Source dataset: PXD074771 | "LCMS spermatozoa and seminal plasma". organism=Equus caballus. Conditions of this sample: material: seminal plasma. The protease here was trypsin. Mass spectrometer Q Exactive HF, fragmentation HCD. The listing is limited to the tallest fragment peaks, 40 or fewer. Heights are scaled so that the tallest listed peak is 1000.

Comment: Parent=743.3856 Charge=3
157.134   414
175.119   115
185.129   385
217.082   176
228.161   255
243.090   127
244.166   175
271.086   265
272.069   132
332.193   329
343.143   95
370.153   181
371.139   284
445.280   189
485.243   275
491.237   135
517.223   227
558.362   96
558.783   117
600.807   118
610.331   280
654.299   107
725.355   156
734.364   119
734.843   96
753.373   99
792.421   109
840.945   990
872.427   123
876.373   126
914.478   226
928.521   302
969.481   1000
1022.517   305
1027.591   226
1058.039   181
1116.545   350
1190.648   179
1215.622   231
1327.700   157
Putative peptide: IASEFPGAQHYVGGNAALIGQK (prob. 99%)
Precursor error: -1.6 ppm
Backbone bonds with an ion: 11 of 21
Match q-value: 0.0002
Peak identities:
157.134   414 (a2)
175.119   115 (none)
185.129   385 (b2)
217.082   176 (int SE)
228.161   255 (none)
243.090   127 (none)
244.166   175 (a3)
271.086   265 (none)
272.069   132 (none)
332.193   329 (y3)
343.143   95 (none)
370.153   181 (none)
371.139   284 (none)
445.280   189 (y4)
485.243   275 (none)
491.237   135 (int PGAQH)
517.223   227 (none)
558.362   96 (y5)
558.783   117 (none)
600.807   118 (none)
610.331   280 (none)
654.299   107 (int PGAQHY)
725.355   156 (none)
734.364   119 (none)
734.843   96 (none)
753.373   99 (none)
792.421   109 (y16^2)
840.945   990 (y17^2)
872.427   123 (none)
876.373   126 (none)
914.478   226 (y18^2)
928.521   302 (y10)
969.481   1000 (none)
1022.517   305 (y20^2)
1027.591   226 (y11)
1058.039   181 (y21^2)
1116.545   350 (none)
1190.648   179 (y12)
1215.622   231 (none)
1327.700   157 (none)